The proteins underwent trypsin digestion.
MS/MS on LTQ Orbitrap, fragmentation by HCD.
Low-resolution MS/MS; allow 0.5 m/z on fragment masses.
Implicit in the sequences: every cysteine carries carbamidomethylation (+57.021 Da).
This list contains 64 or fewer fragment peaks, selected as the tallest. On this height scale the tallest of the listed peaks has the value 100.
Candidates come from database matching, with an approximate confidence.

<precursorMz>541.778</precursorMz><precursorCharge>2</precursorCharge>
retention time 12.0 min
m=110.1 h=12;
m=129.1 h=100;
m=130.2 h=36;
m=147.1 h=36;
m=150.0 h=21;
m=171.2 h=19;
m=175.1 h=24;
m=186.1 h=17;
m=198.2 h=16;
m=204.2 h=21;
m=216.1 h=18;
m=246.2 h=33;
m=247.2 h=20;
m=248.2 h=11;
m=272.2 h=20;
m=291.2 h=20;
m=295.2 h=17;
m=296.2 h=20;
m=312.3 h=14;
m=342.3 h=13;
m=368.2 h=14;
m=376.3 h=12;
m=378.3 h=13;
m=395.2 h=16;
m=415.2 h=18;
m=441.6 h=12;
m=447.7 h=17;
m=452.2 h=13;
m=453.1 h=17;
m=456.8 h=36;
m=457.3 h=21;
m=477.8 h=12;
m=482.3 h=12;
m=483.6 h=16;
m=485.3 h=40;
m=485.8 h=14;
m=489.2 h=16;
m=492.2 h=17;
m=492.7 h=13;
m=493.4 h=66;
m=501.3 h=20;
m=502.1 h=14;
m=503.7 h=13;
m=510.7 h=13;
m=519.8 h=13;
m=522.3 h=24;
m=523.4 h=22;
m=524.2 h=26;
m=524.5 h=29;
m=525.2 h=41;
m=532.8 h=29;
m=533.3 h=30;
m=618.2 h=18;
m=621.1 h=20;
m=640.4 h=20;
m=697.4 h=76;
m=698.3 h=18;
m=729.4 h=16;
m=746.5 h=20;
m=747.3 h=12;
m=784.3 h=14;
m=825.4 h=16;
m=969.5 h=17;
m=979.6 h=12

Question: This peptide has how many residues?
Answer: It has 11 residues.

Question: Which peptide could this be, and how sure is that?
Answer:
1. LGSKGDFSSGK 99%

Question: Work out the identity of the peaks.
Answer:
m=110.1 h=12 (unassigned);
m=129.1 h=100 (y1-18);
m=130.2 h=36 (unassigned);
m=147.1 h=36 (y1);
m=150.0 h=21 (unassigned);
m=171.2 h=19 (b2);
m=175.1 h=24 (unassigned);
m=186.1 h=17 (y2-18);
m=198.2 h=16 (unassigned);
m=204.2 h=21 (y2);
m=216.1 h=18 (unassigned);
m=246.2 h=33 (unassigned);
m=247.2 h=20 (unassigned);
m=248.2 h=11 (unassigned);
m=272.2 h=20 (unassigned);
m=291.2 h=20 (y3);
m=295.2 h=17 (unassigned);
m=296.2 h=20 (unassigned);
m=312.3 h=14 (unassigned);
m=342.3 h=13 (unassigned);
m=368.2 h=14 (b4-18);
m=376.3 h=12 (unassigned);
m=378.3 h=13 (y4);
m=395.2 h=16 (unassigned);
m=415.2 h=18 (unassigned);
m=441.6 h=12 (unassigned);
m=447.7 h=17 (unassigned);
m=452.2 h=13 (unassigned);
m=453.1 h=17 (unassigned);
m=456.8 h=36 (y9^2+);
m=457.3 h=21 (unassigned);
m=477.8 h=12 (unassigned);
m=482.3 h=12 (unassigned);
m=483.6 h=16 (unassigned);
m=485.3 h=40 (y10^2+);
m=485.8 h=14 (unassigned);
m=489.2 h=16 (unassigned);
m=492.2 h=17 (unassigned);
m=492.7 h=13 (unassigned);
m=493.4 h=66 (unassigned);
m=501.3 h=20 (unassigned);
m=502.1 h=14 (unassigned);
m=503.7 h=13 (unassigned);
m=510.7 h=13 (unassigned);
m=519.8 h=13 (unassigned);
m=522.3 h=24 (unassigned);
m=523.4 h=22 (unassigned);
m=524.2 h=26 (unassigned);
m=524.5 h=29 (unassigned);
m=525.2 h=41 (y5);
m=532.8 h=29 (parent-18^2+);
m=533.3 h=30 (unassigned);
m=618.2 h=18 (unassigned);
m=621.1 h=20 (unassigned);
m=640.4 h=20 (y6);
m=697.4 h=76 (y7);
m=698.3 h=18 (y7 M+1);
m=729.4 h=16 (unassigned);
m=746.5 h=20 (unassigned);
m=747.3 h=12 (unassigned);
m=784.3 h=14 (unassigned);
m=825.4 h=16 (y8);
m=969.5 h=17 (y10);
m=979.6 h=12 (unassigned)